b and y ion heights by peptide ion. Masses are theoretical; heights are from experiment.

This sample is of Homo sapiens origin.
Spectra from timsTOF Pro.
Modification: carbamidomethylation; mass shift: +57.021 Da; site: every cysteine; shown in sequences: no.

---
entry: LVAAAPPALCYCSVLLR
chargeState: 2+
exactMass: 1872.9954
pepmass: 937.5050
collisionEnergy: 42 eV
Mz: [213.16, 284.20, 288.20, 355.23, 401.29, 426.27, 500.36, 523.32, 587.39, 620.38, 747.42, 804.50, 910.48, 1070.51, 1183.60, 1254.63, 1351.69, 1448.74, 1519.78]
I: [49, 100, 36, 99, 79, 46, 43, 50, 16, 61, 15, 15, 22, 7, 27, 29, 32, 28, 16]
label: ["b2", "b3", "y2", "b4", "y3", "b5", "y4", "b6", "y5", "b7", "y6", "b9", "y7", "y8", "y9", "y10", "y11", "y12", "y13"]

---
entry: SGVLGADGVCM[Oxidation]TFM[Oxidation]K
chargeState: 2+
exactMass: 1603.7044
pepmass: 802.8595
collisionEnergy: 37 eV
Mz: [244.13, 357.21, 414.23, 441.22, 485.27, 542.26, 600.30, 657.32, 689.30, 756.39, 849.33, 916.42, 948.40, 1005.42, 1063.45, 1120.45, 1164.50, 1191.48, 1248.51, 1361.59]
I: [100, 39, 82, 58, 68, 25, 44, 26, 73, 21, 40, 50, 22, 40, 29, 97, 12, 45, 45, 77]
label: ["b3", "b4", "b5", "y3", "b6", "y4", "b7", "b8", "y5", "b9", "y6", "b10", "y7", "y8", "b11", "y9", "b12", "y10", "y11", "y12"]

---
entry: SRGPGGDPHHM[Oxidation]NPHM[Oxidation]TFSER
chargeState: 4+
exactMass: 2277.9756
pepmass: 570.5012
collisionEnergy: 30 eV
Mz: [391.19, 455.24, 499.73, 510.73, 512.26, 538.26, 627.28, 630.27, 639.31, 641.27, 678.80, 709.80, 724.34, 747.33, 786.35, 861.40]
I: [24, 42, 29, 50, 5, 41, 100, 28, 22, 30, 48, 36, 16, 29, 5, 5]
label: ["y3", "b5", "b10++", "y8++", "b6", "y4", "b7", "b12++", "y5", "y10++", "b13++", "y11++", "b8", "b14++", "y6", "b9"]

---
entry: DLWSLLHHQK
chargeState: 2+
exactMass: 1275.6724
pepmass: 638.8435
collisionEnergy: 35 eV
Mz: [275.17, 412.23, 415.20, 502.23, 549.29, 615.31, 662.37, 728.40, 775.46, 862.49, 865.46, 1002.52, 1048.57]
I: [35, 100, 32, 55, 32, 17, 65, 17, 34, 38, 8, 15, 8]
label: ["y2", "y3", "b3", "b4", "y4", "b5", "y5", "b6", "y6", "y7", "b7", "b8", "y8"]